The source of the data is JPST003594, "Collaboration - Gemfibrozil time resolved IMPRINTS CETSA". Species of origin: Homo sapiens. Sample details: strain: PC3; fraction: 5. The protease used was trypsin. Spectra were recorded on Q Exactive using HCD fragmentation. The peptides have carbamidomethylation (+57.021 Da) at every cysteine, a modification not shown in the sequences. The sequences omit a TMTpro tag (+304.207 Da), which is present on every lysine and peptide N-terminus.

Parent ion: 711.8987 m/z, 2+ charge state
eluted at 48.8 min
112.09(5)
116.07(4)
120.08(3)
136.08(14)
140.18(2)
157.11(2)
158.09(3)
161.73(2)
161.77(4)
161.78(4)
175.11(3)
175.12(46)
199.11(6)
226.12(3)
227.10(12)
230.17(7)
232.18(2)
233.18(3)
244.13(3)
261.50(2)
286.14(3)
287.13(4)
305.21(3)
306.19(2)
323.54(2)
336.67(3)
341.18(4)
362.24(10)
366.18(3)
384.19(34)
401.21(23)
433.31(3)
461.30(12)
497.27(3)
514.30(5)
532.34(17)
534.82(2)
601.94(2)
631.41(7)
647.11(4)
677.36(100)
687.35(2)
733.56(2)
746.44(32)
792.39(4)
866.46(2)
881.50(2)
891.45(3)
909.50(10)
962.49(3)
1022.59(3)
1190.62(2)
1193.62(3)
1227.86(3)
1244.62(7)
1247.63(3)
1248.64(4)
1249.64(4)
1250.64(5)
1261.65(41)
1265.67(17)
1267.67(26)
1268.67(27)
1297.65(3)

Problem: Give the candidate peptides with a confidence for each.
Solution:
1. GVAVDYLPER | very strong

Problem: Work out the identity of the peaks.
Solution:
175.12 y1
401.21 y3
514.30 y4
677.36 y5
792.39 y6
891.45 y7
962.49 y8
362.24 b1
461.30 b2
532.34 b3
631.41 b4
746.44 b5
909.50 b6
1022.59 b7
157.11 y1-H2O
158.09 y1-NH3
287.13 y2-NH3
384.19 y3-NH3
497.27 y4-NH3
433.31 a2
881.50 a6
199.11 int PE-CO
227.10 int PE
286.14 int AVD
112.09 imm(R-NH3)
136.08 imm(Y)
305.21 intact tag

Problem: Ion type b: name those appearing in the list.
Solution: b1, b2, b3, b4, b5, b6 and b7.

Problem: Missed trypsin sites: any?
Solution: None.

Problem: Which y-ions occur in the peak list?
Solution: y1, y3, y4, y5, y6, y7 and y8.

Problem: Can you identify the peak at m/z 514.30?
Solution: m/z 514.30 = y4; the last 4 residues (LPER), charge 1+.